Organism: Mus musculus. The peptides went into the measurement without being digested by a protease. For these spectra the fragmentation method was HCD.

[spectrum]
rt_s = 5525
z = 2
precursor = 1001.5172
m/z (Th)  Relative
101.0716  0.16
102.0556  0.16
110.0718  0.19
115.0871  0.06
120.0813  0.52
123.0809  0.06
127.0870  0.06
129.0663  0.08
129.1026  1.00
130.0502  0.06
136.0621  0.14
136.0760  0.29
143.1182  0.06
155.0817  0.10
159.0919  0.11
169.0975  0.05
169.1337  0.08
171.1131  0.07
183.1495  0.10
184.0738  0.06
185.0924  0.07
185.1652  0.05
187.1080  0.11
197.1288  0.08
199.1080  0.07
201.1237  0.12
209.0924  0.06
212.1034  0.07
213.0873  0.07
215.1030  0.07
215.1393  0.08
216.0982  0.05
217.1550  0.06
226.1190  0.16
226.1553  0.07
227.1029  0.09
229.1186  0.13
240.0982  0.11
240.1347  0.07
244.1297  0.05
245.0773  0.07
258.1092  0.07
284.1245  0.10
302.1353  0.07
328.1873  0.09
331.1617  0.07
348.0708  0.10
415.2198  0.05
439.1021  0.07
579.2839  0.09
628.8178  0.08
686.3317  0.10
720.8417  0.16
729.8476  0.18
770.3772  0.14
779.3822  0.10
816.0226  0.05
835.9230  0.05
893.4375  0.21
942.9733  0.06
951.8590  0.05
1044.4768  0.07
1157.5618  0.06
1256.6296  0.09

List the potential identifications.
AKGHYTEGAELVDSVLDVV
Reliability: 0.98

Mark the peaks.
ion	m/z
imm(E)	102.0556
imm(H)	110.0718
imm(Y)	136.0760
y2	217.1550
int(EGA-H2O)	240.0982
b3-NH3	240.1347
int(EGA)	258.1092
int(VDS-H2O)	284.1245
int(VDS)	302.1353
int(LVD)	328.1873
int(LVDS)	415.2198
b11²⁺	579.2839
b12²⁺	628.8178
b13²⁺	686.3317
b14-H2O²⁺	720.8417
b14²⁺	729.8476
b15-H2O²⁺	770.3772
b15²⁺	779.3822
b16²⁺	835.9230
b17²⁺	893.4375
b18²⁺	942.9733
b10	1044.4768
b11	1157.5618
b12	1256.6296